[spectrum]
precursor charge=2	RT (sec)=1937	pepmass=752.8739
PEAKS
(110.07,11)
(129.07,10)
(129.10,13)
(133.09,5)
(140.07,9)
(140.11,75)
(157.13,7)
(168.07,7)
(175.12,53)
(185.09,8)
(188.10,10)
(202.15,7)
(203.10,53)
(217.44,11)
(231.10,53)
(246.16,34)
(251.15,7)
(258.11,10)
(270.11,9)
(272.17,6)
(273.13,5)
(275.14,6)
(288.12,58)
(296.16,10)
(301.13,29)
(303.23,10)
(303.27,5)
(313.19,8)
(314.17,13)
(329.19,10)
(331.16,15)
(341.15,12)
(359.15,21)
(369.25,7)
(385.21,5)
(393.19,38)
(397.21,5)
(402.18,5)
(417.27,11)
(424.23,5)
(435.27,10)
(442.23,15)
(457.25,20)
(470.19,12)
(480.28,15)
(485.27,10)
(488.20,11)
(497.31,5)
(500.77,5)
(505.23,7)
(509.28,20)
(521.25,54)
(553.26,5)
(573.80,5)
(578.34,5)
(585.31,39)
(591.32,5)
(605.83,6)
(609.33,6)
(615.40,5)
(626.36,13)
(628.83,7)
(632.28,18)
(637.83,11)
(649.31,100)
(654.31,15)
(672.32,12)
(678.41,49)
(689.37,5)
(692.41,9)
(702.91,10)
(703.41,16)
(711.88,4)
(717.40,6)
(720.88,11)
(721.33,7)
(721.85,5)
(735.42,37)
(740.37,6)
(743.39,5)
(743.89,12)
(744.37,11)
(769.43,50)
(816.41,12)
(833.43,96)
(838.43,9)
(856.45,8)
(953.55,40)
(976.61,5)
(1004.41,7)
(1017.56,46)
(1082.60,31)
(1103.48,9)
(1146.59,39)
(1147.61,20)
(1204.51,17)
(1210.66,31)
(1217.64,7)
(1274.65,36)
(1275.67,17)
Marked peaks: 129.07 is internal GA; 175.12 is y1; 203.10 is a2; 231.10 is b2; 246.16 is y2; 258.11 is internal EGA; 270.11 is b3-H2O; 288.12 is b3; 296.16 is internal EK[Propionyl]-H2O; 313.19 is internal K[Propionyl]Q; 314.17 is internal EK[Propionyl]; 329.19 is y3-CH4SO; 331.16 is a4; 341.15 is b4-H2O; 359.15 is b4; 369.25 is internal K[Propionyl]K[Propionyl]; 385.21 is internal AEK[Propionyl]; 393.19 is y3; 442.23 is internal GAEK[Propionyl]; 457.25 is y4-CH4SO; 470.19 is b5-H2O; 488.20 is b5; 497.31 is internal K[Propionyl]K[Propionyl]Q; 500.77 is y7-NH3²⁺; 509.28 is y7²⁺; 521.25 is y4; 573.80 is y8²⁺; 585.31 is y5-CH4SO; 605.83 is y10-CH4SO²⁺; 609.33 is y9²⁺; 626.36 is internal EK[Propionyl]K[Propionyl]Q; 628.83 is y10-H2O²⁺; 632.28 is y5-NH3; 637.83 is y10²⁺; 649.31 is y5; 654.31 is b6-H2O; 672.32 is b6; 720.88 is parent-CH4SO²⁺; 744.37 is parent-NH3²⁺; 769.43 is y6-CH4SO; 816.41 is y6-NH3; 833.43 is y6; 838.43 is b7-H2O; 856.45 is b7; 953.55 is y7-CH4SO; 1017.56 is y7; 1082.60 is y8-CH4SO; 1146.59 is y8; 1210.66 is y10-CH4SO; 1217.64 is y9; 1274.65 is y10
First choice: TEGAEK[Propionyl]K[Propionyl]QQM[Oxidation]AR (highly likely)
Modifications: propionylation on K6, propionylation on K7 and oxidation on M10
Molecular formula: C61H105N19O23S
Calculated mass: 1503.7351 Da
Explained intensity: 68%
Bonds covered: 10 of 11
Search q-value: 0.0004
Protein: 14-3-3 protein zeta/delta (YWHAZ, P63104)

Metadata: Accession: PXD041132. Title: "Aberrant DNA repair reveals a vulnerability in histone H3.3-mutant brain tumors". Sample from Homo sapiens. Conditions of this sample: strain: U2OS; material: cells (histone gel bands from total extract). Protease: trypsin. Peptides were fragmented with HCD and the spectra were recorded on Q Exactive HF.